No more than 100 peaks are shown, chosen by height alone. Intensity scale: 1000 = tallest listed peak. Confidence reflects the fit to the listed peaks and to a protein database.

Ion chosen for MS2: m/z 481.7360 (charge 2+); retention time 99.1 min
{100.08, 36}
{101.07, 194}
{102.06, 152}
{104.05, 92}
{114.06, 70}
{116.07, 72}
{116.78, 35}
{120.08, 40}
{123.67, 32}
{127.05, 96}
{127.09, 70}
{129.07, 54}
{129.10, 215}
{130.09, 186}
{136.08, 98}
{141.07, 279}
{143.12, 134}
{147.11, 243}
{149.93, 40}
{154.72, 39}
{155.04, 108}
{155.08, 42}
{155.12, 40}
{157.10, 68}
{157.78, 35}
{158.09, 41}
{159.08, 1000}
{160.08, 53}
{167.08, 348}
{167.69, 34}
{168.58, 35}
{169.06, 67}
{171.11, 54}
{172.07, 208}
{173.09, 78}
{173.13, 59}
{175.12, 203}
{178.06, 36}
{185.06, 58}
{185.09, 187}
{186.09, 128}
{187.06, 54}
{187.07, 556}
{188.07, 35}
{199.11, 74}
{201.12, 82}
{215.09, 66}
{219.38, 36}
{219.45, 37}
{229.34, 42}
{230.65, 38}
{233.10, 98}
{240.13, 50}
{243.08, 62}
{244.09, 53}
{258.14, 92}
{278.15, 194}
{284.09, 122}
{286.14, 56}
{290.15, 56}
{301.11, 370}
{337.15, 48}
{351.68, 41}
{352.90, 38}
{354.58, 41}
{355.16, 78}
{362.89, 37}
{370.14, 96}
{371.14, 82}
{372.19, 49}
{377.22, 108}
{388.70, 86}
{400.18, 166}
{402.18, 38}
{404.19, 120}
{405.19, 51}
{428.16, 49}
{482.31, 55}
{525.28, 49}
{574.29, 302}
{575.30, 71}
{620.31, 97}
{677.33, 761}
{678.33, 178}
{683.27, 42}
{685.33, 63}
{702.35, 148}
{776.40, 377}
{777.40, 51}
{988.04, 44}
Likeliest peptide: DAVGNEVMK
How sure: 0.99
Not ruled out: none in contention
Modified residues: none | Calculated mass: 961.4539 Da | Share of listed intensity explained: 48% | Backbone bonds with an ion: 6 of 8 | Source protein: BMA-CCG-1, isoform a (bma-ccg-1, A0A0K0JR01) | Protein's organism: Brugia malayi | Measured neutral mass: 961.457 Da | Residues the ladder does not order: D1-A2, N5-E6
Fragment assignments: {"147.11": "y1", "278.15": "y2", "377.22": "y3", "620.31": "y5", "677.33": "y6", "776.40": "y7", "388.70": "y7^2+", "187.07": "b2", "286.14": "b3", "129.10": "y1-H2O", "130.09": "y1-NH3", "169.06": "b2-H2O", "159.08": "a2", "258.14": "a3", "301.11": "internal GNE", "400.18": "internal VGNE", "102.06": "imm E", "104.05": "imm M", "160.08": "a2 13C", "188.07": "b2 13C", "678.33": "y6 13C", "777.40": "y7 13C"}

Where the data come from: Sample source (organism): Brugia malayi. Experimental condition: material: whole worms; time: adult male; treatment: PNGase F deglycosylation in 18O water; extract: total tryptic peptides (no enrichment). Enzyme: trypsin. Recorded on Q Exactive.